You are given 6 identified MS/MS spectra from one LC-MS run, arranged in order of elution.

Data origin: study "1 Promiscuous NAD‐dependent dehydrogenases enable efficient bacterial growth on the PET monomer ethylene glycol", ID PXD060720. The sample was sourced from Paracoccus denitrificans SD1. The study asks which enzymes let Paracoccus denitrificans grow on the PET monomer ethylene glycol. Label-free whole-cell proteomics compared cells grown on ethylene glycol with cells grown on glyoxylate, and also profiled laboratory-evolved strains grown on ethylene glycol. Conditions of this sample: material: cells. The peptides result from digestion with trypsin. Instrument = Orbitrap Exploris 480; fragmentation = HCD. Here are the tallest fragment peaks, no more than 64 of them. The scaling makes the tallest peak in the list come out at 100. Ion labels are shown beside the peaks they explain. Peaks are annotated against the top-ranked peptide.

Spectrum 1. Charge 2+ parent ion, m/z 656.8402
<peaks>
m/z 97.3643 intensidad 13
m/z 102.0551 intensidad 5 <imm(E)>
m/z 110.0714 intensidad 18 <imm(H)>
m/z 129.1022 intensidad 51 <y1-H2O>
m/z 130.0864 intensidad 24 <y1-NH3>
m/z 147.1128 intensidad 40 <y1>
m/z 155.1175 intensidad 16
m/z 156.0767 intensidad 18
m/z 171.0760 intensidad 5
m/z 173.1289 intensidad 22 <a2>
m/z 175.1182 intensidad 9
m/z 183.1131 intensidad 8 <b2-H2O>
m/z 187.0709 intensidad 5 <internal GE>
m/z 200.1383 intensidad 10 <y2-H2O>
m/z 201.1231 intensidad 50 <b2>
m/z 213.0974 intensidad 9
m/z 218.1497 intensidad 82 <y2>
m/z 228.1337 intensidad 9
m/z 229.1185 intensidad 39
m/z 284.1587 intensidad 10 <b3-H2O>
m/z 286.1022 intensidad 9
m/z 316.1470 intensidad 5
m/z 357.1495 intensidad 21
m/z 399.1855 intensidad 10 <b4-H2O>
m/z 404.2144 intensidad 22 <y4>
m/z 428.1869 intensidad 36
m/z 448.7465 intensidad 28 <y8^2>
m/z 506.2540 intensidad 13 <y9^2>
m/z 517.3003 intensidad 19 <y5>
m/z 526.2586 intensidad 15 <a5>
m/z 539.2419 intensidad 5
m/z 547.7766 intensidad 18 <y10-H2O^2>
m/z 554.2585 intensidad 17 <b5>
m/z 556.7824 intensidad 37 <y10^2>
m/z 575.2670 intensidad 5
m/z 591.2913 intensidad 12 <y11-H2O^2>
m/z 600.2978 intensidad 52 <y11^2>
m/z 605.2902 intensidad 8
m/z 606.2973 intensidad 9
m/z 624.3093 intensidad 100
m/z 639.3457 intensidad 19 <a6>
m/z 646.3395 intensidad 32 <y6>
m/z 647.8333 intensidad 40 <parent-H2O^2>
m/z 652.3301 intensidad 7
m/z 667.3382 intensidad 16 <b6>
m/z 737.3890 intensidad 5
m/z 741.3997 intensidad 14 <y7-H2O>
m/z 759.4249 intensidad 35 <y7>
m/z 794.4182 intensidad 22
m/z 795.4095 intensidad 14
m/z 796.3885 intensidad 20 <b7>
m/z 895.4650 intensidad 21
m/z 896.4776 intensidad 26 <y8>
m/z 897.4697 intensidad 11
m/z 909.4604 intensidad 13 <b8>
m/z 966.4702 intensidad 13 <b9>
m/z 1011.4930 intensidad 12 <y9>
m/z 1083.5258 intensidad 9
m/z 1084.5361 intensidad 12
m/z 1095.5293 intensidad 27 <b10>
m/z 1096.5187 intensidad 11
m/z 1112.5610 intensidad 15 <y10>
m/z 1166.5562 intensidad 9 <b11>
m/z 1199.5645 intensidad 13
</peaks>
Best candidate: LSTDHLELGEAK
Confidence: high, 99%
Competing matches: none
Chemical formula: C56H93N15O21; Theoretical neutral mass: 1311.6670 Da; Bond coverage: 11 of 11; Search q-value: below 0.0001; Neutral mass: 1311.666 Da; Residues the ladder does not order: none

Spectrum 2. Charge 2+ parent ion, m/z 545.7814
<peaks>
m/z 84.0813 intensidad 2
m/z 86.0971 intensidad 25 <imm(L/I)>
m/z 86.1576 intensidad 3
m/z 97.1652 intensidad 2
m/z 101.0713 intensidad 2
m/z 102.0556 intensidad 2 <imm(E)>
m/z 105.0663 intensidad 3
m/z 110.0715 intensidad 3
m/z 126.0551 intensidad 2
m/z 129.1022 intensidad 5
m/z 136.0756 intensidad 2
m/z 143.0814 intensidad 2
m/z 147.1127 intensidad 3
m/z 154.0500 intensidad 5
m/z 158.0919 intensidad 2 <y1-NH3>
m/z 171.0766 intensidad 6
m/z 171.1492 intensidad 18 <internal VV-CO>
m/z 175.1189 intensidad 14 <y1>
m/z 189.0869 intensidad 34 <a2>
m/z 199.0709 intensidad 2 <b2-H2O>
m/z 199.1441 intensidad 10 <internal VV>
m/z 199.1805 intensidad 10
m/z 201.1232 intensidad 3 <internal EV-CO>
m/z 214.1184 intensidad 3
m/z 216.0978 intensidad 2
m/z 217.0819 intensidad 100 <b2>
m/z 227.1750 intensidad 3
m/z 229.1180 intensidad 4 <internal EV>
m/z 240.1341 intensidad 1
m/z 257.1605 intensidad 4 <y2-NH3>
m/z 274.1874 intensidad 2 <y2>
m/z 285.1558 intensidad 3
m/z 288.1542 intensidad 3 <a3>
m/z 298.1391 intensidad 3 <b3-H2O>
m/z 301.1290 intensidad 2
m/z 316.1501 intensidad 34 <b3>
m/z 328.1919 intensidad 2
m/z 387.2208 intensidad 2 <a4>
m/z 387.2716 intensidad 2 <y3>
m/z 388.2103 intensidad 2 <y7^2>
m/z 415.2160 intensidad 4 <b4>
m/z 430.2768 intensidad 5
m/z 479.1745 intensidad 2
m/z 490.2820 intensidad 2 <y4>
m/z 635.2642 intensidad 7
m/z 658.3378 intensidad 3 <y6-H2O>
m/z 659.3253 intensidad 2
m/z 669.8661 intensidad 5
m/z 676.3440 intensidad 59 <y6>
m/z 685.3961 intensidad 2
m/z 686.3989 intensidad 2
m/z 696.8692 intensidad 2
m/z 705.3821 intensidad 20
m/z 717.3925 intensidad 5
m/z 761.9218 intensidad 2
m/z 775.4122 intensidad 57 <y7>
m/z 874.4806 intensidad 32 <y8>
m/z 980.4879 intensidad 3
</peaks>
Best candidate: SEVVEGCIVR
Confidence: fairly high, 90%
Competing matches: none
Neutral mass: 1089.548 Da

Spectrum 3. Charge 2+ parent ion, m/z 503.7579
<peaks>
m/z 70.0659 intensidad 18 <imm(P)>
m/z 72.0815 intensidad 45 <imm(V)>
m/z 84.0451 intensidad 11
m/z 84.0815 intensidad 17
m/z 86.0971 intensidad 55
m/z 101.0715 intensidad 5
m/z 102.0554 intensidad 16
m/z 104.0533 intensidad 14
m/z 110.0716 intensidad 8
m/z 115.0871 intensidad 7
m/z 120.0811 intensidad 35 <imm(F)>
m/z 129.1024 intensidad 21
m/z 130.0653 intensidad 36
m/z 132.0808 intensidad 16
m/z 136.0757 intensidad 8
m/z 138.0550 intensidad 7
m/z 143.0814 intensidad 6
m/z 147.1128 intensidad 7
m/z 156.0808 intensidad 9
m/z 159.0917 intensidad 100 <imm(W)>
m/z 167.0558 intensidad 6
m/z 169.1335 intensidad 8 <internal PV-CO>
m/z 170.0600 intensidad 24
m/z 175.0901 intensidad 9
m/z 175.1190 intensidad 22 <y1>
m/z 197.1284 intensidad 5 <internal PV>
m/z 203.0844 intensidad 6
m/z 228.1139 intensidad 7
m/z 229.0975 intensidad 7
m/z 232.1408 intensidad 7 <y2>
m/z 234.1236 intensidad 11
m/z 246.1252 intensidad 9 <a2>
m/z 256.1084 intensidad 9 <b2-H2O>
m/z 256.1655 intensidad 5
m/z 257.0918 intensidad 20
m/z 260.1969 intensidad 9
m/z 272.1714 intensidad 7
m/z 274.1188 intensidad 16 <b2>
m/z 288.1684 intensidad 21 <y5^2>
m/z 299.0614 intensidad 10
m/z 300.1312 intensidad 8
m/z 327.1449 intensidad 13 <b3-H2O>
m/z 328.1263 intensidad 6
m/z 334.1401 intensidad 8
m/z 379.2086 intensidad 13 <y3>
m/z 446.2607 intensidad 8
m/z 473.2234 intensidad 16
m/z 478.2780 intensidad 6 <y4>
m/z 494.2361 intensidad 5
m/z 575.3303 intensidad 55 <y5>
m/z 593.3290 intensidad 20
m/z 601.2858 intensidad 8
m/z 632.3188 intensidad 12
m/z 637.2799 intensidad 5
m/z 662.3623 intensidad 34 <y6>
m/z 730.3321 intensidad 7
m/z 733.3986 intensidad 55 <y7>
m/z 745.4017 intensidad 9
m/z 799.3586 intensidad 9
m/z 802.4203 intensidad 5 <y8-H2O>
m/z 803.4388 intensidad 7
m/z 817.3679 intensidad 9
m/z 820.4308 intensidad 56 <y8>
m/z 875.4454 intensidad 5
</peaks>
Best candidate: WSASPVFGR
Confidence: high, 99%
Competing matches: none
Chemical formula: C47H67N13O12; Theoretical neutral mass: 1005.5032 Da; Bond coverage: 8 of 8; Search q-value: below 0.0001; Neutral mass: 1005.501 Da; Residues the ladder does not order: none

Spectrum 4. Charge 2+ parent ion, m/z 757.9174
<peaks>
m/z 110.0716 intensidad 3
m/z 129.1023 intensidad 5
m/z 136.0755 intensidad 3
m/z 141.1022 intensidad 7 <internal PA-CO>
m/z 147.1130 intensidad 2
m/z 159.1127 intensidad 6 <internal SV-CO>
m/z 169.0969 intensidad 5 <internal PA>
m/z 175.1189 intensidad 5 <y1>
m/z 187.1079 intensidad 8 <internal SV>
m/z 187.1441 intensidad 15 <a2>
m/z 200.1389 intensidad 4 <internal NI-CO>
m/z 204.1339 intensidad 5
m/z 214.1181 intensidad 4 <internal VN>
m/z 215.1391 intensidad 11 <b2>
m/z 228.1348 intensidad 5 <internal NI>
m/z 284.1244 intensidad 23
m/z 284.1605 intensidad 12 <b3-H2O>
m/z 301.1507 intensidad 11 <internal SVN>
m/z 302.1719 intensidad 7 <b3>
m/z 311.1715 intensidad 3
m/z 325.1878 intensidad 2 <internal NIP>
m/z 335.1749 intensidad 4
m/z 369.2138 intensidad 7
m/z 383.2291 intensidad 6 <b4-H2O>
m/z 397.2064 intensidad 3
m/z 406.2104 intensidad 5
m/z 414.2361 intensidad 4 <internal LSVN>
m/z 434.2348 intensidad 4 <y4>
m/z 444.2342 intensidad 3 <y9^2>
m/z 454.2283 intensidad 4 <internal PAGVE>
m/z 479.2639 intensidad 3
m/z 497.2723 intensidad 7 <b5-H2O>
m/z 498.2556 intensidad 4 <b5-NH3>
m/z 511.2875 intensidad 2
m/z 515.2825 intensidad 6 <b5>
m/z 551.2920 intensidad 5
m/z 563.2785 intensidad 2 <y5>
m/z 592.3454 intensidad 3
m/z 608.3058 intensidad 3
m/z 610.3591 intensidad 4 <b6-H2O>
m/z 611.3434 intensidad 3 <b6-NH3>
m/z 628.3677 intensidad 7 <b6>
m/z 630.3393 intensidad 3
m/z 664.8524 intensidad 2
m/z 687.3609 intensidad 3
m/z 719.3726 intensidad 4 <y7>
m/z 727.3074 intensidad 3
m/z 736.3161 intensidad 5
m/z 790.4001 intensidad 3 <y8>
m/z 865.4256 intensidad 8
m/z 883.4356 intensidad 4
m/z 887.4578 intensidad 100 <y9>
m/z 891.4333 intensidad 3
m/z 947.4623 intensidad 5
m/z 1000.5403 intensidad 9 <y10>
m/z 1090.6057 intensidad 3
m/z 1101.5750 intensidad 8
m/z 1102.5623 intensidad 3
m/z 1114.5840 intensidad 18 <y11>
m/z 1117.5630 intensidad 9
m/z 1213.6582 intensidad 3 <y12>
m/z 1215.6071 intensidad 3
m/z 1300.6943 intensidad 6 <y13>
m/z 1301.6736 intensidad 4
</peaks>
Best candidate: TLSVNIPAGVETGTR
Confidence: fairly high, 90%
Competing matches: none
Chemical formula: C64H111N19O23; Theoretical neutral mass: 1513.8100 Da; Bond coverage: 10 of 14; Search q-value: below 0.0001; Neutral mass: 1513.820 Da; Residues the ladder does not order: T1-L2, G9-V10, T12-T14

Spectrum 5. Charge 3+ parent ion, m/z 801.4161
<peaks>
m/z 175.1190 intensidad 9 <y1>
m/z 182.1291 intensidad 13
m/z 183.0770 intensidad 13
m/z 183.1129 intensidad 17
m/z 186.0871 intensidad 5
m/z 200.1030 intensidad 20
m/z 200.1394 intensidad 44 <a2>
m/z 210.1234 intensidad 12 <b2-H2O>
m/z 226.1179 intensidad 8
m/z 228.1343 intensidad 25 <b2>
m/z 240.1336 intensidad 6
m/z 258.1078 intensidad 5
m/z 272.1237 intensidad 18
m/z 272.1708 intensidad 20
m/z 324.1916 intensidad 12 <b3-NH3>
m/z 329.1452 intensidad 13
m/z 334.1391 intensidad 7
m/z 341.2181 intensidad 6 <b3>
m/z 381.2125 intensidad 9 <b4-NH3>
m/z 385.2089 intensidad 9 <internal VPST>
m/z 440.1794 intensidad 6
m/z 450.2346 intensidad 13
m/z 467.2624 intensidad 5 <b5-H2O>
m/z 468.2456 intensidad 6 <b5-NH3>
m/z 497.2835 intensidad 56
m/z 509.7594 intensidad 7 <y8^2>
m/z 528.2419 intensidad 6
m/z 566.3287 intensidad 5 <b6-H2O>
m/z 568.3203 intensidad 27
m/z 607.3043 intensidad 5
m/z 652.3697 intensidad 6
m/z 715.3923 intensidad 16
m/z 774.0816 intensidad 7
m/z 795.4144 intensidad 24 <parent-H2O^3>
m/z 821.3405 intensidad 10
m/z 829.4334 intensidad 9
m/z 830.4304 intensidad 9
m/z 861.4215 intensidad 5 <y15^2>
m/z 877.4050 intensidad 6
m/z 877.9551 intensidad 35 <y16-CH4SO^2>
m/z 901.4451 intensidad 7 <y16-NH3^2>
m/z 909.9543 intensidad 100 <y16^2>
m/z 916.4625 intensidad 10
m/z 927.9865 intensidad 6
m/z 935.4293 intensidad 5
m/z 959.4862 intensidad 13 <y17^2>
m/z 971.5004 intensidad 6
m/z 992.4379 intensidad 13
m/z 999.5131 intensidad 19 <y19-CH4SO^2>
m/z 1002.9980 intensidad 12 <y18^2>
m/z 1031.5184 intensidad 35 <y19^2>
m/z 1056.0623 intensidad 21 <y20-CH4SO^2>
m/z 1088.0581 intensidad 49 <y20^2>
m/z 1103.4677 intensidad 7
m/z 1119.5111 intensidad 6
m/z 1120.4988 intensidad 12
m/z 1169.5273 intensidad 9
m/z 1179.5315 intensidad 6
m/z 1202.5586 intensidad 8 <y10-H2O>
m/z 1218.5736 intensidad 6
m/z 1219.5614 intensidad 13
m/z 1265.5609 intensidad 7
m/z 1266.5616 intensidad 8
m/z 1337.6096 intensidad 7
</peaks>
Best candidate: QVLGSVPSTTVLSDDRTPLM[+15.9949]NR
Confidence: fairly high, 90%
Competing matches: none
Chemical formula: C100H172N30O36S; Theoretical neutral mass: 2401.2271 Da; Bond coverage: 8 of 21; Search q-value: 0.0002; Neutral mass: 2401.226 Da; Residues the ladder does not order: Q1-V2, S8-D14, D15-N21
Probably co-isolated: AQEAGAFGFGQASDM[+15.9949]SNFAPQPR, charge 3, m/z 800.70; its peaks: b2 200.1030, y2 272.1708, b3 329.1452, y4 497.2835, b6 528.2419, y5 568.3203, y6 715.3923, y7 829.4334, y8 916.4625, y11 1265.5609

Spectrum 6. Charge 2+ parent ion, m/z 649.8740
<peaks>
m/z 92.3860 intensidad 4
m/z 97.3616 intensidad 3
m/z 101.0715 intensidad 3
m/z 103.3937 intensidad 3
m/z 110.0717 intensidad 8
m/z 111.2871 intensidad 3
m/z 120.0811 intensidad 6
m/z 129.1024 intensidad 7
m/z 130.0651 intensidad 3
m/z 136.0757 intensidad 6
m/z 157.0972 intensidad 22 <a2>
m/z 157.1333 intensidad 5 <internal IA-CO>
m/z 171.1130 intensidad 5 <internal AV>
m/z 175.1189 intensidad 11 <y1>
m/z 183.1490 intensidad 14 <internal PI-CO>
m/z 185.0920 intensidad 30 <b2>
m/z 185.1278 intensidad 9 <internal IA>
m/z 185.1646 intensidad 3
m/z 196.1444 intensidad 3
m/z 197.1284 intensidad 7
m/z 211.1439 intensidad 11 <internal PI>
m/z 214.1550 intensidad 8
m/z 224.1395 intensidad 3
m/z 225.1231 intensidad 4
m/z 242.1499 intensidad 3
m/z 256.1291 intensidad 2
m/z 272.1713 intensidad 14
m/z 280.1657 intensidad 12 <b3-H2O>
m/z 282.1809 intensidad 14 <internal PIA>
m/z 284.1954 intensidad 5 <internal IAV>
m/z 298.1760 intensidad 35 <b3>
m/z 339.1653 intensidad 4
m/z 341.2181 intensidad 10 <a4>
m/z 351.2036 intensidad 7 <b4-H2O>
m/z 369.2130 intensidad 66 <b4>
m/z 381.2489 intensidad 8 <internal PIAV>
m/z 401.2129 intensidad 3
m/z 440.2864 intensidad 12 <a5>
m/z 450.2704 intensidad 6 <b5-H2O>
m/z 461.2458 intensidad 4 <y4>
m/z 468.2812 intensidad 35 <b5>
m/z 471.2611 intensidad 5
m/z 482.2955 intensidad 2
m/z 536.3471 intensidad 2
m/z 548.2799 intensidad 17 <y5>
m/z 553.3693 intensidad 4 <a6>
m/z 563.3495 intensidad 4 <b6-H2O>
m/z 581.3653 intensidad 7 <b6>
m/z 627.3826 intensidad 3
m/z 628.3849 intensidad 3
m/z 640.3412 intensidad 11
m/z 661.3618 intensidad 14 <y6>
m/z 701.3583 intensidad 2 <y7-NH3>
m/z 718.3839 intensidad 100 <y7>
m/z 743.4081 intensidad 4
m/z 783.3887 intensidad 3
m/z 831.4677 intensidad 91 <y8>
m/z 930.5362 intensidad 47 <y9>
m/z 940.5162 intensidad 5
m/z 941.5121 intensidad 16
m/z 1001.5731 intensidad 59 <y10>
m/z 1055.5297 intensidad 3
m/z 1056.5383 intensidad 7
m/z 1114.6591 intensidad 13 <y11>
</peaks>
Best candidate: SPIAVLGLSNTAR
Confidence: high, 99%
Competing matches: none
Chemical formula: C56H99N17O18; Theoretical neutral mass: 1297.7354 Da; Bond coverage: 9 of 12; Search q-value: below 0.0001; Neutral mass: 1297.733 Da; Residues the ladder does not order: S1-P2, N10-A12
Probably co-isolated: QLDPTDLIEPR, charge 2, m/z 648.84; its peaks: b2 242.1499, y2 272.1713, y3 401.2129, y5 627.3826, b7 783.3887, y9 1055.5297